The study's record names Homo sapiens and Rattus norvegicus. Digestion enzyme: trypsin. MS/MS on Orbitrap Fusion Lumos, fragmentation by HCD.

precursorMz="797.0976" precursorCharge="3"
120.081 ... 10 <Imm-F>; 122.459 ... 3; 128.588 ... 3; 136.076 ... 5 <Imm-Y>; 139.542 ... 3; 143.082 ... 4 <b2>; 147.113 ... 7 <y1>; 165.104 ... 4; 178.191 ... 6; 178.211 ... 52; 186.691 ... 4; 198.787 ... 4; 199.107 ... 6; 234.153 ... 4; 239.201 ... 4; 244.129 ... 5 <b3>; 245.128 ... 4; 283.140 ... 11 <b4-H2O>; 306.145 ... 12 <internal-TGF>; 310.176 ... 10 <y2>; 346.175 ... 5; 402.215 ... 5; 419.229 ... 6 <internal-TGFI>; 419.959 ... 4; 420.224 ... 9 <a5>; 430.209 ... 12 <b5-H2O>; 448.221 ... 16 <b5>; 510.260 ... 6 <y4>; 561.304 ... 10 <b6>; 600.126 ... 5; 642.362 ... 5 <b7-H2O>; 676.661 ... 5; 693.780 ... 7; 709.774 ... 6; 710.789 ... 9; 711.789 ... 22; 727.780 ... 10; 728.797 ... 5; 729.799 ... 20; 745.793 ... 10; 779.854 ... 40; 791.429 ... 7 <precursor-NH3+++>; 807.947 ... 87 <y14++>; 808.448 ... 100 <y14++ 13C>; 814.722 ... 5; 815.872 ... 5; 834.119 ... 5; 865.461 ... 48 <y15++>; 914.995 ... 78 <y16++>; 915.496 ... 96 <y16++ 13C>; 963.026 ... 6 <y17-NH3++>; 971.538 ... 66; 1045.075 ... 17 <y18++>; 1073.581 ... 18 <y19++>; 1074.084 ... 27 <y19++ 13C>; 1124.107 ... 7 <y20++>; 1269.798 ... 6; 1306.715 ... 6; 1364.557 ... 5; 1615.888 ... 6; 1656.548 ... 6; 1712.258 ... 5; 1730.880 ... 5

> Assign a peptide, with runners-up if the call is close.
AATGFIVDPVSNLRLPVEEAYK (98%)

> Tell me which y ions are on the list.
y1, y2, y4, y14, y15, y16, y18, y19 and y20.

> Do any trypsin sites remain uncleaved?
No cut occurred after R14, so the count is 1.

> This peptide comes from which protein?
Desmoplakin (DSP, P15924, Homo sapiens), residues 2296 to 2317; the same sequence is also encoded elsewhere (other genes: 1).